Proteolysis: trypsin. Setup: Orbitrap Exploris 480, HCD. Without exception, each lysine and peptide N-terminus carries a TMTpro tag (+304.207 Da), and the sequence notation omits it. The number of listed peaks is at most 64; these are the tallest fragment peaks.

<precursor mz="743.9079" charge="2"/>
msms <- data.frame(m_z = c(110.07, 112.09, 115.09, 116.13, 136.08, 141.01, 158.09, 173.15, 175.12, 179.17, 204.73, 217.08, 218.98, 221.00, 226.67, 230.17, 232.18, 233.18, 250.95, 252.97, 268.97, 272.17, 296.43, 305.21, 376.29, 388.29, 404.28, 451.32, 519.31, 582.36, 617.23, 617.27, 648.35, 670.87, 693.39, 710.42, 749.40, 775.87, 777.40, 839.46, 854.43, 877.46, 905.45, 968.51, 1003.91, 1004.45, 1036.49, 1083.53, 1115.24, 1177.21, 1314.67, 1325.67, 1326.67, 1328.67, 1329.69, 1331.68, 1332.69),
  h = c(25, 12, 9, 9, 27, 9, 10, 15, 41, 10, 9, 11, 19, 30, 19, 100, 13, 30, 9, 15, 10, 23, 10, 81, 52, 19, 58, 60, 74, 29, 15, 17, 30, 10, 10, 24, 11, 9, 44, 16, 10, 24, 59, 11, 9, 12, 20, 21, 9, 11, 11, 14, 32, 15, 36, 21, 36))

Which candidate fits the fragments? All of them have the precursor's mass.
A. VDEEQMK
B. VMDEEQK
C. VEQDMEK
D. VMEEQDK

Answer: A

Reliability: confident
Ion assignments: 305.21: intact tag; 519.31: b2; 451.32: y1; 905.45: b5; 404.28: b1; 376.29: a1; 777.40: b4; 648.35: b3; 582.36: y2; 877.46: a5; 710.42: y3; 1083.53: y6; 1036.49: b6; 839.46: y4; 749.40: a4; 968.51: y5; 693.39: y3-NH3